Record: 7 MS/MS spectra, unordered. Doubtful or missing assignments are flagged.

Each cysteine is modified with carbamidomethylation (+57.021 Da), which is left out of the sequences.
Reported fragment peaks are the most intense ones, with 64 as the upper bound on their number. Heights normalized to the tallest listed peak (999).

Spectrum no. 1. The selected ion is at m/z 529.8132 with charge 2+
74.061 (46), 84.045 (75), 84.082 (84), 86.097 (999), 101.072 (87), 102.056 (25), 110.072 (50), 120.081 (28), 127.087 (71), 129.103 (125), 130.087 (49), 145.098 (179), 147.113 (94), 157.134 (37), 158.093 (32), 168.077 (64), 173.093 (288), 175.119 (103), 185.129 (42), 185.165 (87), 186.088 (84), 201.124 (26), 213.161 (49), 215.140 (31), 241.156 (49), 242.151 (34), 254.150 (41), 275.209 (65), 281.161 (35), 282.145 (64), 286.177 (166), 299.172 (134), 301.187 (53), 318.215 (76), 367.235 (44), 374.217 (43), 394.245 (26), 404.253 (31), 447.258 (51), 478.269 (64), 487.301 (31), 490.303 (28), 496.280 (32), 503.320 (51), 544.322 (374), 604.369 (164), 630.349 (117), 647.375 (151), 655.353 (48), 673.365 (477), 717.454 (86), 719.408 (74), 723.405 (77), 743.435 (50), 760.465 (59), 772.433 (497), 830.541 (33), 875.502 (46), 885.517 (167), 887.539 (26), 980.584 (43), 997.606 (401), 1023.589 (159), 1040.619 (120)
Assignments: y1 at 147.113 | y2 at 318.215 | y3 at 447.258 | y5 at 647.375 | y6 at 760.465 | b2 at 186.088 | b3 at 299.172 | y1-H2O at 129.103 | y1-NH3 at 130.087 | y2-NH3 at 301.187 | y5-NH3 at 630.349 | y6-NH3 at 743.435 | b2-H2O at 168.077 | b3-H2O at 281.161 | b3-NH3 at 282.145 | b4-H2O at 394.245 | b5-NH3 at 496.280 | b7-H2O at 723.405 | a1 at 101.072 | a2 at 158.093 | imm T at 74.061 | imm E-H2O at 84.045 | imm K-NH3 at 84.082 | imm L/I at 86.097 | imm E at 102.056
Proposed peptide: QGLLTVEK(carb)K - 0.90

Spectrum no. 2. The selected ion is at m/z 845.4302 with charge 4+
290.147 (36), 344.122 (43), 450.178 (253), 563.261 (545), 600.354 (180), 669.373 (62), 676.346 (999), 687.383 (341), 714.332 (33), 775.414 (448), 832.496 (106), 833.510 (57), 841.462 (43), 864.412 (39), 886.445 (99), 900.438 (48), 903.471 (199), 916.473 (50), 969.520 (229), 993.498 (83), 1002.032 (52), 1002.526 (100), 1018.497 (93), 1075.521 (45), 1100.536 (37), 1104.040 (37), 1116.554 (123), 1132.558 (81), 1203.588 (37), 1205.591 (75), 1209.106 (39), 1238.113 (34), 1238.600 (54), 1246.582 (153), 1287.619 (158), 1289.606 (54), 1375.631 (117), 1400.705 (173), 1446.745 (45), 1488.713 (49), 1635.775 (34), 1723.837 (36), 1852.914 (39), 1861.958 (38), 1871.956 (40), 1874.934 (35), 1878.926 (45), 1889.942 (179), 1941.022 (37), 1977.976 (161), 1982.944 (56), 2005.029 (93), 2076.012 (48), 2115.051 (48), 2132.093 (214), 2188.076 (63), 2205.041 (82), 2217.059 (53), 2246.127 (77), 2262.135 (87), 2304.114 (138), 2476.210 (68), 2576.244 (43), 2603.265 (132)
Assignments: y2 at 290.147 | y3 at 450.178 | y4 at 563.261 | y5 at 676.346 | y6 at 775.414 | y7 at 903.471 | y8 at 1018.497 | y9 at 1132.558 | y11 at 1246.582 | y12 at 1375.631 | y13 at 1488.713 | y14 at 1635.775 | y16 at 1878.926 | y17 at 1977.976 | y20 at 2262.135 | b5 at 600.354 | b6 at 687.383 | b8 at 841.462 | b9 at 969.520 | b10 at 1116.554 | b12 at 1287.619 | b13 at 1400.705 | b17 at 1889.942 | b18 2+ at 1002.032 | b19 at 2132.093 | b21 at 2246.127 | b23 2+ at 1238.113 | b24 at 2603.265 | y7-NH3 at 886.445 | y19-NH3 at 2188.076 | y23-H2O at 2576.244 | b6-H2O at 669.373 | b17-H2O at 1871.956 | b19-NH3 at 2115.051 | a17 at 1861.958 | int GGND at 344.122 | b18 2+ isotope at 1002.526
Proposed peptide: KPQFVSPGQM(ox)GNIVDKFIEGGNDQVILCDR isolated at M+1 - 0.90

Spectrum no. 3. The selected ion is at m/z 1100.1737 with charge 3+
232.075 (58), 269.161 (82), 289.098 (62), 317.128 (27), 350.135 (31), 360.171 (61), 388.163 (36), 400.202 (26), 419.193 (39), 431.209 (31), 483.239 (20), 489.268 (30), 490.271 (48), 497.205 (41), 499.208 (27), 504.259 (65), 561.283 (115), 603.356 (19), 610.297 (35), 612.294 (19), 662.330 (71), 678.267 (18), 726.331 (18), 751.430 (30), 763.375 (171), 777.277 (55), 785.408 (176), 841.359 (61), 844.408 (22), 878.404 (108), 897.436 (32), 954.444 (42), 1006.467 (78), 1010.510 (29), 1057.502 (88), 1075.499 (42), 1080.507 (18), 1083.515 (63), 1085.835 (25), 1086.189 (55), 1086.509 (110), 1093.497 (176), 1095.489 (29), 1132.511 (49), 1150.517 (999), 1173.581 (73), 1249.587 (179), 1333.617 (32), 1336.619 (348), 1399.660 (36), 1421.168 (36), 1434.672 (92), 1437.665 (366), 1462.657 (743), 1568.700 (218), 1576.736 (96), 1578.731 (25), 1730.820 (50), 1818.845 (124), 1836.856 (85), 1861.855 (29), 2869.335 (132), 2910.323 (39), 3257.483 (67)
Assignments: y4 at 504.259 | y5 at 561.283 | y6 at 662.330 | y7 at 763.375 | y8 at 878.404 | y9 at 1006.467 | y10 at 1093.497 | y11 at 1150.517 | y12 at 1249.587 | y13 at 1336.619 | y14 at 1437.665 | y15 at 1568.700 | y17 at 1836.856 | b2 at 232.075 | b3 at 289.098 | b4 at 388.163 | b8 at 785.408 | b11 at 1010.510 | b12 at 1173.581 | b13 at 1333.617 | b14 at 1462.657 | b16 at 1730.820 | b17 at 1861.855 | y11-H2O at 1132.511 | y17-H2O at 1818.845 | a4 at 360.171 | a14 at 1434.672 | int PK(carb) at 269.161 | int CGV at 317.128 | int PK(carb)M at 400.202 | int MTSV at 419.193
Proposed peptide: ACGVAGIRPGAYCEPK(carb)MTSVGSQDTTGPMTR - 0.90

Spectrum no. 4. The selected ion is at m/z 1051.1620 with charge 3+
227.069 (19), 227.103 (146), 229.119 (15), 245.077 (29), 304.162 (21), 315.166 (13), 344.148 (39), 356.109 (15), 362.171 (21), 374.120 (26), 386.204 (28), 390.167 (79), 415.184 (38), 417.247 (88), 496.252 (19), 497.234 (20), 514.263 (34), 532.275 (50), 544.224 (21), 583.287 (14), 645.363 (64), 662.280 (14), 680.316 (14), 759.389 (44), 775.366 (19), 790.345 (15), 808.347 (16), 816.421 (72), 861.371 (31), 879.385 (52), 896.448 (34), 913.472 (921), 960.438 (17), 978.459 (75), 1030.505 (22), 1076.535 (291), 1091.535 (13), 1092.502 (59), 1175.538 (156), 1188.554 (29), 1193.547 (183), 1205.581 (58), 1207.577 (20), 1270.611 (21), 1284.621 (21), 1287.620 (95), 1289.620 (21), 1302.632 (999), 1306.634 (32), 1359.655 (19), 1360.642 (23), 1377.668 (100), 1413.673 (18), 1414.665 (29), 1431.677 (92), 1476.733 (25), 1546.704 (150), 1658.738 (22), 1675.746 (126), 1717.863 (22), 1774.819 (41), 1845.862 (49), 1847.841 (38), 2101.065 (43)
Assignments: y2 at 304.162 | y3 at 417.247 | y4 at 532.275 | y5 at 645.363 | y7 at 816.421 | y8 at 913.472 | y9 at 1076.535 | y10 at 1205.581 | y11 at 1302.632 | y12 at 1431.677 | y13 at 1546.704 | y14 at 1675.746 | y15 at 1774.819 | y16 at 1845.862 | y18 2+ at 1030.505 | b4 at 315.166 | b5 at 386.204 | b7 at 514.263 | b10 at 879.385 | b11 at 978.459 | b12 at 1092.502 | b13 at 1193.547 | b14 at 1306.634 | b15 at 1377.668 | b16 at 1476.733 | y8-NH3 at 896.448 | y10-NH3 at 1188.554 | y11-H2O at 1284.621 | y12-H2O at 1413.673 | y12-NH3 at 1414.665 | y14-NH3 at 1658.738 | b7-H2O at 496.252 | b8-H2O at 583.287 | b10-H2O at 861.371 | b11-H2O at 960.438 | b13-H2O at 1175.538 | b15-H2O at 1359.655 | b15-NH3 at 1360.642 | int ED-H2O at 227.069 | int EP at 227.103 | int VE at 229.119 | int ED at 245.077 | int VED at 344.148 | int EDE-H2O at 356.109 | int EDE at 374.120 | int PEY at 390.167 | int AVED at 415.184 | int PGNLD at 497.234
Proposed peptide: VASGAGASN(deam)YVNTIAVEDEPEYPGNLDLER - 0.95

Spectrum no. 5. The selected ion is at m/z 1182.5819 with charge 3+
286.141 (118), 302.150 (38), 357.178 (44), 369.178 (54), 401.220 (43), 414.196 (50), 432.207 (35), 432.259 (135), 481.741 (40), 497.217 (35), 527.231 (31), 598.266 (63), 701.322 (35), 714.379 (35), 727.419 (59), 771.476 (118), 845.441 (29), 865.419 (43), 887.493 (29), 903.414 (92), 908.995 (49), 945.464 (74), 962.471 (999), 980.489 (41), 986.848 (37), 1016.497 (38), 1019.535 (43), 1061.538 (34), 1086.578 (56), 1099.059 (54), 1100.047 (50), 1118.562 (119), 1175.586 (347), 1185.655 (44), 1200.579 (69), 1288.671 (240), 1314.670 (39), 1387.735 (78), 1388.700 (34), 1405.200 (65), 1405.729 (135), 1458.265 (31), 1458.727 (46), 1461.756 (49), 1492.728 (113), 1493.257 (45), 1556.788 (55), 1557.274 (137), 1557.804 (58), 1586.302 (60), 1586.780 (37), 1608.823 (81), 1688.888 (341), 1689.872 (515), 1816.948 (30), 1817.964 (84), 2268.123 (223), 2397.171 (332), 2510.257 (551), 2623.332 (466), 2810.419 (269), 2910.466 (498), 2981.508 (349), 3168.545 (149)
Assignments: y4 at 432.259 | y8 at 865.419 | y9 at 962.471 | y9 2+ at 481.741 | y10 at 1061.538 | y11 at 1118.562 | y12 at 1175.586 | y13 at 1288.671 | y14 at 1387.735 | y17 at 1688.888 | y18 at 1816.948 | y18 2+ at 908.995 | y21 2+ at 1099.059 | y22 at 2268.123 | y23 at 2397.171 | y24 at 2510.257 | y25 at 2623.332 | y26 2+ at 1405.200 | y27 at 2910.466 | y28 at 2981.508 | y29 2+ at 1556.788 | b5 at 432.207 | b3-H2O at 286.141 | b4-H2O at 357.178 | b5-H2O at 414.196 | b9-H2O at 903.414 | b10-H2O at 1016.497 | int PGF at 302.150 | int TWI at 401.220 | y18 isotope at 1817.964
Proposed peptide: TTTAGMATWILEACGYKPGFVIGGVPGNFDVSAR isolated at M+2 - 0.99

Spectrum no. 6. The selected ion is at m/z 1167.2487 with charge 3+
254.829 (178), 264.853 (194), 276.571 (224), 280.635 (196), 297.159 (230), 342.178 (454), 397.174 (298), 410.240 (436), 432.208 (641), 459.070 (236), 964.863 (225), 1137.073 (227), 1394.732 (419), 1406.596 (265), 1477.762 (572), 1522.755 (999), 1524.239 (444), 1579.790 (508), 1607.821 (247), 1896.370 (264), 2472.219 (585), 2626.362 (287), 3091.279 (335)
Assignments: y21 at 2472.219 | y26 2+ at 1522.755 | b4 at 342.178
Proposed peptide: GGLNLSNEELAETFTEWNKGELNSYLIDITK isolated at M+1 - 0.60

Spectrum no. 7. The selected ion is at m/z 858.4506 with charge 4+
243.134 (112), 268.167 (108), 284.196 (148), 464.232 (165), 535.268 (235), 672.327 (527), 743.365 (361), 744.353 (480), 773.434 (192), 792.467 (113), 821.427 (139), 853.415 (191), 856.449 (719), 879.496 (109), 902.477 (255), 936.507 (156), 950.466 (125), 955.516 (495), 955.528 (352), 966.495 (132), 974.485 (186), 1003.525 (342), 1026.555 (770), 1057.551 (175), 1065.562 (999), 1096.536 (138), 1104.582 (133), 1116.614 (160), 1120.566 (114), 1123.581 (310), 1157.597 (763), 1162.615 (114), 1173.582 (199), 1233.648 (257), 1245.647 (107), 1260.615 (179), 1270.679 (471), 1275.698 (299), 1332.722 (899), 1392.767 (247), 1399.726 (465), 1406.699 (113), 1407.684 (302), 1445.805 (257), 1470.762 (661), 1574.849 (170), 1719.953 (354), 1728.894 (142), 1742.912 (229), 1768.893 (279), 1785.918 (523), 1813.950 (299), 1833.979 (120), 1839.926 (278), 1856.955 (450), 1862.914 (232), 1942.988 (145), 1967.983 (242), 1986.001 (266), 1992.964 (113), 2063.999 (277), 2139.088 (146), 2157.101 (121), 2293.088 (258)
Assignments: y4 at 464.232 | y5 at 535.268 | y6 at 672.327 | y7 at 743.365 | y8 at 856.449 | y9 at 955.516 | y10 at 1026.555 | y11 at 1157.597 | y12 at 1270.679 | y13 at 1399.726 | y14 at 1470.762 | y15 2+ at 821.427 | y16 at 1728.894 | y17 at 1785.918 | y18 at 1856.955 | y19 at 1986.001 | b7 at 792.467 | b8 at 879.496 | b10 at 1065.562 | b11 at 1162.615 | b12 at 1275.698 | b13 at 1332.722 | b14 at 1445.805 | b15 at 1574.849 | y17-NH3 at 1768.893 | y18-NH3 at 1839.926 | y19-H2O at 1967.983 | y21-NH3 at 2139.088 | int IE at 243.134 | int PLG at 268.167 | int LGL at 284.196
Proposed peptide: VIESLIHSGEPLGLEAGSK(carb)AELMAVLAHAGMTR - 0.90

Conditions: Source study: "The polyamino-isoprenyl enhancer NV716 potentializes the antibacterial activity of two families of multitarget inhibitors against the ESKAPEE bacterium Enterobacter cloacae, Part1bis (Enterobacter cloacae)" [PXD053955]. Organism of origin: Enterobacter cloacae. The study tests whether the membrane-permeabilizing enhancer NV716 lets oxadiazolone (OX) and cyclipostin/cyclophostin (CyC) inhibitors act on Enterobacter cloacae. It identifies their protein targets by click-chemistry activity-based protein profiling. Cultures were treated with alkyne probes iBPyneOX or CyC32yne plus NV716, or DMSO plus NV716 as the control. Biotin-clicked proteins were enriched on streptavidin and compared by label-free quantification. Cleavage enzyme: trypsin. MS instrument: Q Exactive Plus. The software merged each recognised isotope cluster into one peak at charge 1.